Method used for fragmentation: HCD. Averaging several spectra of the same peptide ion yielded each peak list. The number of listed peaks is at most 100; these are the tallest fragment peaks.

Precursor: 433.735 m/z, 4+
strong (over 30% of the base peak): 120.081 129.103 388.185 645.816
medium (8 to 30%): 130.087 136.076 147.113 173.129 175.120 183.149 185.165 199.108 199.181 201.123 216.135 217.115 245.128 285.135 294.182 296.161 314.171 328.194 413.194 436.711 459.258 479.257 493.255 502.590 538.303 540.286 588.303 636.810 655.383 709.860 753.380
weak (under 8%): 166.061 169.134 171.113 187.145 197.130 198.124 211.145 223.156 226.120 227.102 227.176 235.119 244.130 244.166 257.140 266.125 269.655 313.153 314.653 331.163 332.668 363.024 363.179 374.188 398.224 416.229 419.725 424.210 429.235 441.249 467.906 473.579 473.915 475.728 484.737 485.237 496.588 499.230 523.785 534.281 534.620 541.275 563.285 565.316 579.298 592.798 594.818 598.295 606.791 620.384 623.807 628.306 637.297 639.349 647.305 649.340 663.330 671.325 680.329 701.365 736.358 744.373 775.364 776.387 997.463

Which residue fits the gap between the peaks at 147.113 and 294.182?
Taking the difference yields 147.069, in agreement with phenylalanine (F), residue mass 147.068.

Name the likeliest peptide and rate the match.
ILSKDEGGRHTPFFK - 99%

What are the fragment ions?
y1: 147.11
y2: 294.18
y3: 441.25
y4: 538.30
y4++: 269.66
y5: 639.35
y9++: 523.79
y10++: 588.30
y11++: 645.82
y12++: 709.86
y12+++: 473.58
y13++: 753.38
y13+++: 502.59
y14+++: 540.29
b2: 227.18
y1-H2O: 129.10
y1-NH3: 130.09
y10-H2O++: 579.30
y11-H2O++: 636.81
y11-NH3++: 637.30
y13-H2O++: 744.37
a2: 199.18
parent-H2O++++: 429.24
int(SKD-H2O): 313.15
int(SKD): 331.16
F immonium: 120.08
y12+++ M+1: 473.92

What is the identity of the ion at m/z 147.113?
Identity of m/z 147.113: y1 - the last residue (K), charge 1+.

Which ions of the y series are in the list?
y1, y2, y3, y4, y5, y9, y10, y11, y12, y13 and y14.

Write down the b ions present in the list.
b2.

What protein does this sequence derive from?
Elongation factor Tu 2 (tufB, P0CE48), residues 311 to 325; number of other genes with the same peptide: 1.